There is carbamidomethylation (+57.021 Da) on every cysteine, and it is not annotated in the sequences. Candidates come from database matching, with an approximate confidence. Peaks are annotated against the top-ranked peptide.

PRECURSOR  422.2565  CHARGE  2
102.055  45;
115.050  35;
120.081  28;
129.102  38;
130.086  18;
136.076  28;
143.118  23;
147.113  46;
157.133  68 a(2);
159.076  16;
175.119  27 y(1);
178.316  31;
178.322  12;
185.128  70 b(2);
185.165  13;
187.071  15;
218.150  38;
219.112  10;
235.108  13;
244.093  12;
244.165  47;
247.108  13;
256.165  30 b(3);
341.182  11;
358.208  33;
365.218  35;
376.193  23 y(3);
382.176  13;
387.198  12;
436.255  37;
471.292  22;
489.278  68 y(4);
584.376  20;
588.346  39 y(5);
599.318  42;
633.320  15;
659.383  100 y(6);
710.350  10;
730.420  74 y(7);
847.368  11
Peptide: IAAVISNR (0.99)
PTMs: none
Elemental formula: C36H66N12O11
Mass error: +1.2 ppm
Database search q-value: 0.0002
Observed mass: 842.498 Da
Another precursor seems to contribute: GGEYAFAK (2+, m/z 421.71): b(2) 115.050, y(1) 147.113, y(2) 218.150, b(3) 244.093, y(3) 365.218, y(4) 436.255, y(5) 599.318

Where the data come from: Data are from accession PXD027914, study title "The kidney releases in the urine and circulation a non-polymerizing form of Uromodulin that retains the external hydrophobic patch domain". Sample conditions: organism: Homo sapiens; method: Orbitrap Fusion Lumos, trypsin digest, EThcD. Digestion protease: trypsin. Fragmentation technique: HCD.